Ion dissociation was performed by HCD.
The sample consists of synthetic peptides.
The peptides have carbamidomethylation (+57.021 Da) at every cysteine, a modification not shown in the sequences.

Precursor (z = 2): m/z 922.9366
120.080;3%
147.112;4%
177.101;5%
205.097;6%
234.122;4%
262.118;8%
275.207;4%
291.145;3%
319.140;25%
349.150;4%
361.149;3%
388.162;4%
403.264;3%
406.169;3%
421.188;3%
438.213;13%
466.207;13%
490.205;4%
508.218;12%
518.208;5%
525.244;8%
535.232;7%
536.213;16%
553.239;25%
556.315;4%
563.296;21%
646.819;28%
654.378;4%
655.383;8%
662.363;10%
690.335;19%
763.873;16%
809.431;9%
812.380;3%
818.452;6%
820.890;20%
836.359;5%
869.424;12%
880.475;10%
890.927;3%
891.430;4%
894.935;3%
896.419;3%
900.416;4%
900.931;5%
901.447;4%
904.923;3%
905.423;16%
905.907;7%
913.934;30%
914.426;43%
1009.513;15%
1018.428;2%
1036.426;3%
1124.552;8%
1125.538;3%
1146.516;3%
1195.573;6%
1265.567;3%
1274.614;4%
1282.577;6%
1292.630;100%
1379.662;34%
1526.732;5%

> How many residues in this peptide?
It has 16 residues.

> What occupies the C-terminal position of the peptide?
Residue: lysine (K).

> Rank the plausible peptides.
GFNFSPADEAFVCQKK
How sure: 99%

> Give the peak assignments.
[(147.112, "y1+"), (275.207, "y2+"), (403.264, "y3+"), (563.296, "y4+"), (662.363, "y5+"), (809.431, "y6+"), (880.475, "y7+"), (1009.513, "y8+"), (1124.552, "y9+"), (1195.573, "y10+"), (1292.630, "y11+"), (646.819, "y11++"), (1379.662, "y12+"), (690.335, "y12++"), (1526.732, "y13+"), (763.873, "y13++"), (820.890, "y14++"), (205.097, "b2+"), (319.140, "b3+"), (466.207, "b4+"), (553.239, "b5+"), (836.359, "b8+"), (1036.426, "b10+"), (1282.577, "b12+"), (1274.614, "y11-H2O+"), (812.380, "y14-NH3++"), (535.232, "b5-H2O+"), (536.213, "b5-NH3+"), (1018.428, "b10-H2O+"), (177.101, "a2+"), (291.145, "a3+"), (438.213, "a4+"), (525.244, "a5+"), (913.934, "precursor-H2O++"), (914.426, "precursor-NH3++"), (234.122, "FN-CO internal"), (262.118, "FN internal"), (349.150, "NFS internal"), (388.162, "VCQ internal"), (120.080, "immonium F")]

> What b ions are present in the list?
b2, b3, b4, b5, b8, b10 and b12.